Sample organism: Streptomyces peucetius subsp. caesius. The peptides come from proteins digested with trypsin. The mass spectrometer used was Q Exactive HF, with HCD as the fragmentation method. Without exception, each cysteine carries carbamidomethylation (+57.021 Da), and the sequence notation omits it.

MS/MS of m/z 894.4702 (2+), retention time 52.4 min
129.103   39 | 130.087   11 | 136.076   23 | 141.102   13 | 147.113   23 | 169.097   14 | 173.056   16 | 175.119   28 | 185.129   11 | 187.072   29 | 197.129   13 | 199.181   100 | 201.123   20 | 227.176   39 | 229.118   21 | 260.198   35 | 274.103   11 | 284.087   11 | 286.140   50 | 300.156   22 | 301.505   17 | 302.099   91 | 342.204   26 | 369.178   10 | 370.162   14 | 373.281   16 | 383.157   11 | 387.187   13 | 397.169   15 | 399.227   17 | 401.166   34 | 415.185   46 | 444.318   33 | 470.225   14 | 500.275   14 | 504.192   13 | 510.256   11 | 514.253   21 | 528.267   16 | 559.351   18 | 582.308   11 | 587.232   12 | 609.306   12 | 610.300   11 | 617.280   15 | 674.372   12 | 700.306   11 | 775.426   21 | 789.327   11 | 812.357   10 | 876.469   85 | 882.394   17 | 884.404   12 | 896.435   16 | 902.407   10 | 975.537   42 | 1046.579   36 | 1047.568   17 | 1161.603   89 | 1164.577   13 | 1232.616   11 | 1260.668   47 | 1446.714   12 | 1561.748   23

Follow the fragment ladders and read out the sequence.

Neutral precursor mass: 1786.926 Da, from m/z 894.4702 at charge 2+.

y series read C-terminus first; origin at water plus a proton (19.018):
y1 147.113: +128.095 = K
y2 260.198: +113.085 = L/I
y3 373.281: +113.083 = L/I
y4 444.318: +71.037 = A
y5 559.351: +115.033 = D
y6 674.372: +115.021 = D
y7 775.426: +101.054 = T
y8 876.469: +101.043 = T
y9 975.537: +99.068 = V
y10 1046.579: +71.042 = A
y11 1161.603: +115.024 = D
y12 1260.668: +99.065 = V
y14 1446.714: +186.046 = maybe A + D, or E + G; order not shown
y15 1561.748: +115.034 = D
The last y ion falls 226.19 short of MH+, which corresponds to a mass that would fit L/I + L/I

b ions, from the N-terminus, starting at a proton (1.007):
b2 227.176: +226.169 = a mass that would fit L/I + L/I
b3 342.204: +115.028 = D
b4 399.227: +57.023 = G
b5 528.267: +129.040 = E

So far the sequence reads [226.169]DGEVDAVTTDDALLK, with masses in place of the unread parts. Read L as L or I.

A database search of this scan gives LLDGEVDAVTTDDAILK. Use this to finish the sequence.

- LL: calculated 226.168, observed 226.169
The whole peptide comes to 1786.920 Da, against 1786.926 measured.

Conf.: almost certain, 99%
Ions assigned: a2 = 199.181, internal DGE = 302.099, y11 = 1161.603, y8 = 876.469, internal LDG = 286.140, y12 = 1260.668, internal LDGE = 415.185, y9 = 975.537, b2 = 227.176, y1-18 = 129.103, y10 = 1046.579, y2 = 260.198, internal DGEV = 401.166, y4 = 444.318, internal GE = 187.072, b3 = 342.204, y1 = 147.113, y15 = 1561.748, internal DAI = 300.156, internal LD = 229.118, y7 = 775.426, internal VT = 201.123, y5 = 559.351, b4 = 399.227, b5 = 528.267, y3 = 373.281, internal DG = 173.056, a5 = 500.275, internal DAVT = 387.187, y6 = 674.372, y14 = 1446.714, internal AI = 185.129, internal DGE-18 = 284.087, y1-17 = 130.087, b5-18 = 510.256